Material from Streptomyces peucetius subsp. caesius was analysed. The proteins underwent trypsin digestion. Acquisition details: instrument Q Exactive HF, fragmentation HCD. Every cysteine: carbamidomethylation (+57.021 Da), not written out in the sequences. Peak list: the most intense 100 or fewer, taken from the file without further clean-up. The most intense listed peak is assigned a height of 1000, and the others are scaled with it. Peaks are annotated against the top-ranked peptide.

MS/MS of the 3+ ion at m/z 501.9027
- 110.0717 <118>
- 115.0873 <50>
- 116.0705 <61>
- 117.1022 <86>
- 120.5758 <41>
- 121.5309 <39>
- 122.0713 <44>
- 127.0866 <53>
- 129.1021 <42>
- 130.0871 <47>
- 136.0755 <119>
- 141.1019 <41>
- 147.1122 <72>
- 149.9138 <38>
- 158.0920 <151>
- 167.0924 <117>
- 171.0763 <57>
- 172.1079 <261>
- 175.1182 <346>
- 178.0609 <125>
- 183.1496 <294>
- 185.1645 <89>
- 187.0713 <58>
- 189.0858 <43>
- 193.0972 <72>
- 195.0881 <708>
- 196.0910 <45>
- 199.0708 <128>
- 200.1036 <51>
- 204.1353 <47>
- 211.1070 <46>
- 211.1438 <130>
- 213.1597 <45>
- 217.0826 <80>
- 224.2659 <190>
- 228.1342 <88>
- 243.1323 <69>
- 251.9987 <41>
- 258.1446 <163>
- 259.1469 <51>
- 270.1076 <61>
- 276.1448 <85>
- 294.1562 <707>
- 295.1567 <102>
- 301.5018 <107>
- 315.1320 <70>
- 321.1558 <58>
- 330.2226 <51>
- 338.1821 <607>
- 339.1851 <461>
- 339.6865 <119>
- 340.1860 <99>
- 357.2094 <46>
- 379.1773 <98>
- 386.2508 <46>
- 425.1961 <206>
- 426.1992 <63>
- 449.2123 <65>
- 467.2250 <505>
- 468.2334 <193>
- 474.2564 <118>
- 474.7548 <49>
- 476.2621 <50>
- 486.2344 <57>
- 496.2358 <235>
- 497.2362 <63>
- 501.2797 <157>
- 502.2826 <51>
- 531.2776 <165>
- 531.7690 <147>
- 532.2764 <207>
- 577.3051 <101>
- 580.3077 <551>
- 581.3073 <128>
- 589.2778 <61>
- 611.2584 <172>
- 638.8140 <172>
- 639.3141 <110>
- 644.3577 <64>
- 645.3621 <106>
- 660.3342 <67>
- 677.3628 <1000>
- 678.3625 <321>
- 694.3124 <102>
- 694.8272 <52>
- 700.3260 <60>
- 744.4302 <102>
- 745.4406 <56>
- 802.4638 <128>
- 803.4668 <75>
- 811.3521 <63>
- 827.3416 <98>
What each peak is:
677.3628 y5
195.0881 b2
294.1562 b3
338.1821 y2
580.3077 y4
467.2250 y3
175.1182 y1
678.3625 y5 isotope
183.1496 internal-PL-CO
496.2358 b5
425.1961 b4
611.2584 b6
158.0920 y1-NH3
211.1438 internal-PL
199.0708 internal-DT-H2O
581.3073 y4 isotope
136.0755 imm Y
110.0717 imm H
167.0924 a2
295.1567 b3 isotope
340.1860 internal-PLE
827.3416 b8
276.1448 b3-H2O
217.0826 internal-DT
243.1323 internal-LE
660.3342 y5-NH3
449.2123 y3-H2O
426.1992 b4 isotope
497.2362 b5 isotope
321.1558 y2-NH3
187.0713 internal-AD
196.0910 b2 isotope
189.0858 internal-DT-CO
Best candidate: GHVMADTDPLEYR - 0.99
Modifications: none | Explained intensity: 58% | Cleavages seen: 10 of 12 | Protein: Multifunctional oxoglutarate decarboxylase/oxoglutarate dehydrogenase thiamine pyrophosphate-binding subunit/dihydrolipoyllysine-residue succinyltransferase subunit (OGH68_24680, A0ABY6IBF5) | Precursor neutral mass: 1502.686 Da | Stretches of unproven order: G1-H2, T7-D8